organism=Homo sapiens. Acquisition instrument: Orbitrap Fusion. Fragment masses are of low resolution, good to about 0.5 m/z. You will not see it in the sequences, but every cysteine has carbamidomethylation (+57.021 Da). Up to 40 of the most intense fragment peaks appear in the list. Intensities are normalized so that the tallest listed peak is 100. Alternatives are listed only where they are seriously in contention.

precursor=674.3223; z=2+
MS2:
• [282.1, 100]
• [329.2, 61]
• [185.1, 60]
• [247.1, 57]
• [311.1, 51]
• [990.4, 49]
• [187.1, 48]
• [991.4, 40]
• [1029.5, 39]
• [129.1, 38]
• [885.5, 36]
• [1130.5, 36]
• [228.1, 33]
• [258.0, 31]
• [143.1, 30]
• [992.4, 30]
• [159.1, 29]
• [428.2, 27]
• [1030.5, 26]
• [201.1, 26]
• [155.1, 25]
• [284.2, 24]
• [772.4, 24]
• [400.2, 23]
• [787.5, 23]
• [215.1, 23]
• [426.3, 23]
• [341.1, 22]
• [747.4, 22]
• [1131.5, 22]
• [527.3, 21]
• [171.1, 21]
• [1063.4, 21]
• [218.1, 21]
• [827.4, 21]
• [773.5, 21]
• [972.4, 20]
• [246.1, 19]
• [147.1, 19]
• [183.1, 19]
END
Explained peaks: 185.1 y(1) +R[Label:13C(6)15N(4)], 426.3 y(3) +LQ, 527.3 y(4) +T, 772.4 y(6) +NM, 885.5 y(7) +L, 972.4 y(8) +S, 1029.5 y(9) +G, 1130.5 y(10) +T, 218.1 b(2) +GC, 1030.5 y(9) isotope, 1131.5 y(10) isotope
Match: GCTGSLNMTLQR[Label:13C(6)15N(4)]
Certainty: very strong
Alternative assignments: none close
Mods: a heavy SILAC label on R12
Elemental formula: C46[13C]6H92N14[15N]4O19S2
Calculated mass: 1346.6310 Da
Protein: PDZ and LIM domain protein 5 (PDLIM5, Q96HC4)
Position in protein: 72-83